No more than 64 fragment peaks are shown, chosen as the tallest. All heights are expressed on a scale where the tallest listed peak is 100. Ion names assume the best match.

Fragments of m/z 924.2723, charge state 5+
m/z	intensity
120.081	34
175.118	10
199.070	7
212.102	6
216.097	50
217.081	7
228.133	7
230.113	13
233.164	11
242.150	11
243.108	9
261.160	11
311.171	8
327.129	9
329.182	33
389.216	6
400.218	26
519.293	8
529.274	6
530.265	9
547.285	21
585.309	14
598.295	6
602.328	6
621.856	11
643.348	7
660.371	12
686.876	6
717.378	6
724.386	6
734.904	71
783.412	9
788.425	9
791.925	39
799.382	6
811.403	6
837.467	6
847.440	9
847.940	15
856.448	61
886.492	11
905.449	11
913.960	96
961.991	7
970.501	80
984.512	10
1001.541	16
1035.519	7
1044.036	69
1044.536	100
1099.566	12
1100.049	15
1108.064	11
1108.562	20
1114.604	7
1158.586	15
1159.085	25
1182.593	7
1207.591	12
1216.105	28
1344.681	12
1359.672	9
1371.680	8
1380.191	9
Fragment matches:
y1 175.12
y5 585.31
y10++ 621.86
y12++ 734.90
y13++ 791.93
y14++ 856.45
y15++ 913.96
y16++ 970.50
y17++ 1044.04
y18++ 1108.06
y19++ 1158.59
y20++ 1216.11
y23++ 1344.68
y24++ 1380.19
b2 216.10
b3 329.18
b4 400.22
b5 547.29
b6 660.37
b7 788.43
b9 1001.54
y6-NH3 724.39
y7-NH3 837.47
y13-NH3++ 783.41
y14-H2O++ 847.44
y14-NH3++ 847.94
y15-NH3++ 905.45
y16-NH3++ 961.99
y17-NH3++ 1035.52
y20-NH3++ 1207.59
y24-NH3++ 1371.68
b2-NH3 199.07
b3-H2O 311.17
b5-H2O 529.27
b5-NH3 530.27
b6-NH3 643.35
b9-NH3 984.51
a5 519.29
internal NP 212.10
internal DT 217.08
internal NI 228.13
internal TQ 230.11
internal FL-CO 233.16
internal LQ 242.15
internal QN 243.11
internal FL 261.16
internal FLQ 389.22
immonium F 120.08
y17++ M+1 1044.54
y18++ M+1 1108.56
y19++ M+1 1159.09
Best candidate: TNIAFLQNVLNNQQFLAGTVDTQFIDENPELFQLRPAQNR
Confidence in the match: secure, 99%
Runners-up: none close
Error: -3.5 ppm
Cleavages seen: 21 of 39
Organism: Homo sapiens
Neutral mass: 4616.325 Da
Order taken from the database: T1-N2, N8-V9, L10-L16, G18-V20, P29-E30, L31-R35, P36-N39

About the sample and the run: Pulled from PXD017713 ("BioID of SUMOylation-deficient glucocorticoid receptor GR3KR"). Taxon: Homo sapiens. Recorded for this sample: strain: Flp-In 293 T-REx; material: cells; genotype: BirA*-GR3KR SUMOylation-deficient glucocorticoid receptor (K277,293,703R), tetracycline-inducible; treatment: vehicle (ethanol); time: 6 h; extract: Strep-Tactin biotin pull-down. Protease: trypsin. The spectra come from LTQ Orbitrap Elite, and fragmentation was by HCD.